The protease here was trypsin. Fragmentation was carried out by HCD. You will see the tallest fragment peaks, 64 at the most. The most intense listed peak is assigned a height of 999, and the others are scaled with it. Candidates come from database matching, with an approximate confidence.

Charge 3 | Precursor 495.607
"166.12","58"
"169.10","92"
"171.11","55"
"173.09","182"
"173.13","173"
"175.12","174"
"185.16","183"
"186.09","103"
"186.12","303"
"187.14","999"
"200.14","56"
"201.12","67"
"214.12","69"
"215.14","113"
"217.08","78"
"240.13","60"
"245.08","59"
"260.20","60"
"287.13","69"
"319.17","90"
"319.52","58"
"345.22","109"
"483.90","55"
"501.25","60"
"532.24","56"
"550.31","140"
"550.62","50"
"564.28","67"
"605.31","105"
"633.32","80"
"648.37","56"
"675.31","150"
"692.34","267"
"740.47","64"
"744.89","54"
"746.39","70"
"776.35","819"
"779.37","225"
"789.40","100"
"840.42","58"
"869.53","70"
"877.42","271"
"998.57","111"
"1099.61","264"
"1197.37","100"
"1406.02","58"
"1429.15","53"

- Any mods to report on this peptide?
  Nope.

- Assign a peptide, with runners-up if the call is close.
  TANVTEENRPIIK
Posterior probability: 0.99

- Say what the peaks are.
  b2 = 173.09; y3(2+) = 187.14; y2 = 260.20; b3 = 287.13; y9(2+) = 550.31; y6 = 740.47; y7 = 869.53; y8 = 998.57; y9 = 1099.61

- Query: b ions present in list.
  b2 and b3.

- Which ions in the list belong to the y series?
  y2, y3, y6, y7, y8 and y9.

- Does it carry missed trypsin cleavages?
  Zero missed sites.